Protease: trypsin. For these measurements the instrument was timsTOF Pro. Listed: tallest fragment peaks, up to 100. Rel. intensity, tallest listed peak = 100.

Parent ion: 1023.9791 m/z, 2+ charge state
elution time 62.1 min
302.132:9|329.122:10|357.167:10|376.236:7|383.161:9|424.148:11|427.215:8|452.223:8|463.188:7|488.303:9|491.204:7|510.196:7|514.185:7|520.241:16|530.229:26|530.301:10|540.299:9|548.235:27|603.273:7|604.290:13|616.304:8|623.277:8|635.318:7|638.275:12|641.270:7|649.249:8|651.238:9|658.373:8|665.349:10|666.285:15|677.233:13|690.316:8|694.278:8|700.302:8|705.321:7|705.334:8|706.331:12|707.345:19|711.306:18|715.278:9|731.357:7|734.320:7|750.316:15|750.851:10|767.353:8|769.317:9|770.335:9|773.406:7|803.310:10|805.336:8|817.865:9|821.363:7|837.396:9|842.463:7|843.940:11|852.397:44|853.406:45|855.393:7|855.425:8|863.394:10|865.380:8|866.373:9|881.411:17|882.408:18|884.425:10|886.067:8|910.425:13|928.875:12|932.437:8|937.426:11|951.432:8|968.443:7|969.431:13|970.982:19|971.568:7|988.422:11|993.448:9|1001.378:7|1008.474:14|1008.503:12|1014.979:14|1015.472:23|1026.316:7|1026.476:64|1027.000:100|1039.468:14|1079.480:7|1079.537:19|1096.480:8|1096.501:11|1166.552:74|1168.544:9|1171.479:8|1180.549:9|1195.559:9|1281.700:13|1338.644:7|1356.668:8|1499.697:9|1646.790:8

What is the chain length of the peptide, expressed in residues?
The peptide has 19 residues.

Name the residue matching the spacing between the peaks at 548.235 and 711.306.
The separation is 163.071, consistent with tyrosine (Y) at residue mass 163.063.

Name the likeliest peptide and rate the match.
ANNTFYGLSAGVFTNDIDK
Chance of being right: 99%

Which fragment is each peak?
1166.55: y11+, 853.41: y7+ isotope, 852.40: y7+, 548.24: b5+, 530.23: b5-H2O+, 1015.47: precursor-NH3++, 1079.54: y10+, 882.41: b8+ isotope, 711.31: b6+, 881.41: b8+, 750.32: b7-H2O+, 1039.47: b10+, 1014.98: precursor-H2O++, 604.29: y5+, 1008.50: y9+, 1096.50: b11+, 863.39: b8-H2O+, 383.16: b4-H2O+, 1195.56: b12+, 1499.70: y14+, 694.28: b6-NH3+, 1646.79: y15+, 705.33: y6+, 951.43: b9-NH3+, 1079.48: b11-NH3+, 968.44: b9+

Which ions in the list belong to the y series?
y5, y6, y7, y9, y10, y11, y14 and y15.